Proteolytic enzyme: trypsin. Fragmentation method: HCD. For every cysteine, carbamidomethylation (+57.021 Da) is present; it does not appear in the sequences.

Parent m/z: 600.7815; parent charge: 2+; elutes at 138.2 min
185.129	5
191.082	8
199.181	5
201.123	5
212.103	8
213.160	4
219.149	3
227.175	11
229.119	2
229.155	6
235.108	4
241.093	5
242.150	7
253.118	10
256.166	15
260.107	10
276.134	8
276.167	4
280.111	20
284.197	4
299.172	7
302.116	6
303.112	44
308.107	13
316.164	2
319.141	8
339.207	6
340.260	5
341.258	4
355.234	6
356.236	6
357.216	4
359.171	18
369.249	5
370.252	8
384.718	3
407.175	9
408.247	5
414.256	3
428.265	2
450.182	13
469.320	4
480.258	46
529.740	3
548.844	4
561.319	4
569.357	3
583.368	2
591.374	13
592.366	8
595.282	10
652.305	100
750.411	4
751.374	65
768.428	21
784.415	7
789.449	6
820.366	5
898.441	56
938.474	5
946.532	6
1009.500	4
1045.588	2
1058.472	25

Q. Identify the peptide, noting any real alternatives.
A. [Carbamyl]-VCFVGDGFTR - very high, 99%

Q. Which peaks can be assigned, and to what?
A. 276.167 (y2), 280.111 (int(CF-CO)), 303.112 (b2), 308.107 (int(CF)), 407.175 (int(CFV)), 450.182 (b3), 480.258 (y4), 529.740 (y9++), 595.282 (y5), 652.305 (y6), 751.374 (y7), 898.441 (y8), 1058.472 (y9)

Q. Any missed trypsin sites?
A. None.

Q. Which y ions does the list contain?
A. y2, y4, y5, y6, y7, y8 and y9.

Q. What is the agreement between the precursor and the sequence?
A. Using the theoretical m/z of 600.7769, one obtains an error of +7.6 ppm.